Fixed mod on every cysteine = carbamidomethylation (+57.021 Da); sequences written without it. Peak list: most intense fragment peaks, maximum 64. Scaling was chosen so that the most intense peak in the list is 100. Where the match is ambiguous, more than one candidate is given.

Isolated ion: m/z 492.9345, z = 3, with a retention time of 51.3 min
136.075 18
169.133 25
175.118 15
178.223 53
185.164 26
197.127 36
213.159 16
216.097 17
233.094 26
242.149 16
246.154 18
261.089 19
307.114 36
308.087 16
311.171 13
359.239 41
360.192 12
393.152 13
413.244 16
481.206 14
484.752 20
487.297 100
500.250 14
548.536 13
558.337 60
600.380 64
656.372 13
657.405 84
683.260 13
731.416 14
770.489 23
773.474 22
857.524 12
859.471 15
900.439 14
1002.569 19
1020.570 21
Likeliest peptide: MEPVYGTVIQLAR, secure, 99%
PTMs: none
Monoisotopic mass: 1475.7806 Da
Error: +0.7 ppm
Explained intensity: 38%
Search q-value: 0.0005
Protein match: Acyltransferase family protein (MSMEG_6409, A0R634)
Position in protein: 1-13
Protein's organism: Mycolicibacterium smegmatis
Order not fixed by the main ion series: M1-E2, P3-V4, G6-V8
Fragment matches:
m/z 175.118: y1
m/z 246.154: y2
m/z 359.239: y3
m/z 487.297: y4
m/z 600.380: y5
m/z 857.524: y8
m/z 1020.570: y9
m/z 261.089: b2
m/z 1002.569: y9-18
m/z 233.094: a2
m/z 360.192: int(PVY)
m/z 136.075: Imm-Y

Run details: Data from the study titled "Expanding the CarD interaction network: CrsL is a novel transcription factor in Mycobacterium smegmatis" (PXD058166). In terms of species, the sample is from Mycolicibacterium smegmatis. Sample conditions: material: cells; genotype: ApeB-FLAG; treatment: anhydrotetracycline induction; dose: 10 ng/mL anhydrotetracycline; time: stationary phase (24 h); medium: Middlebrook 7H9 with 0.2% glycerol and 0.05% Tween 80; extract: anti-FLAG immunoprecipitation eluate. Proteolysis was carried out with trypsin. MS instrument: Orbitrap Fusion Lumos | fragmentation: HCD.